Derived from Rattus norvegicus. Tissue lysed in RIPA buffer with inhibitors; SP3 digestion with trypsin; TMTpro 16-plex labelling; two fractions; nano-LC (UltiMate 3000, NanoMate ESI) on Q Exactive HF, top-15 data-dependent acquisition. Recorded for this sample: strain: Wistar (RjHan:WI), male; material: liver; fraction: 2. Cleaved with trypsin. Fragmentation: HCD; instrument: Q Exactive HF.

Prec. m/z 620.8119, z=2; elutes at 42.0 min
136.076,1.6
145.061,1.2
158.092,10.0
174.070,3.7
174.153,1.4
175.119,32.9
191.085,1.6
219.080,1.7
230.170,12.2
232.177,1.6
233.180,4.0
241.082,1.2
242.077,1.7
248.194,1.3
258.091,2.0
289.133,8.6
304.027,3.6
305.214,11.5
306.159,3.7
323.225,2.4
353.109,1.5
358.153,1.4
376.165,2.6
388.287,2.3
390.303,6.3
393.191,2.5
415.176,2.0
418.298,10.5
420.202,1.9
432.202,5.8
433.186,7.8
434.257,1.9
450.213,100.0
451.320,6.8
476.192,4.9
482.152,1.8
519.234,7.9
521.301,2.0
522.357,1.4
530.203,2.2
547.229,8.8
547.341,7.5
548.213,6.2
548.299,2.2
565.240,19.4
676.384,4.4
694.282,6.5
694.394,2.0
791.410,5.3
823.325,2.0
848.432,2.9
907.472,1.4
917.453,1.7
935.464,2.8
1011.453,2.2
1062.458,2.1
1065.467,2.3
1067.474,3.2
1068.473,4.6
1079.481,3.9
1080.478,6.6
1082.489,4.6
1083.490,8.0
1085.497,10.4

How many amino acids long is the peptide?
8 residues.

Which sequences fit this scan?
(+304.21)-IEEN(+0.98)GSMR - 99%

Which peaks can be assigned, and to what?
145.061 -> int GS, 158.092 -> y1-NH3, 175.119 -> y1, 191.085 -> int SM-CO, 219.080 -> int SM, 289.133 -> y2-NH3, 305.214 -> cleaved tag, 306.159 -> y2, 376.165 -> y3-NH3, 390.303 -> a1, 393.191 -> y3, 418.298 -> b1, 432.202 -> y4-H2O, 433.186 -> y4-NH3, 450.213 -> y4, 547.229 -> y5-H2O, 547.341 -> b2, 548.213 -> y5-NH3, 565.240 -> y5, 676.384 -> b3, 694.282 -> y6, 791.410 -> b4, 823.325 -> y7, 848.432 -> b5, 907.472 -> a6, 917.453 -> b6-H2O, 935.464 -> b6

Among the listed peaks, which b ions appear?
b1, b2, b3, b4, b5 and b6.

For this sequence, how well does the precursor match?
The calculated m/z comes out at 620.8118, for an error of +0.2 ppm.

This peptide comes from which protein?
Major urinary protein (P02761), residues 51 to 58; number of other genes with the same peptide: 17.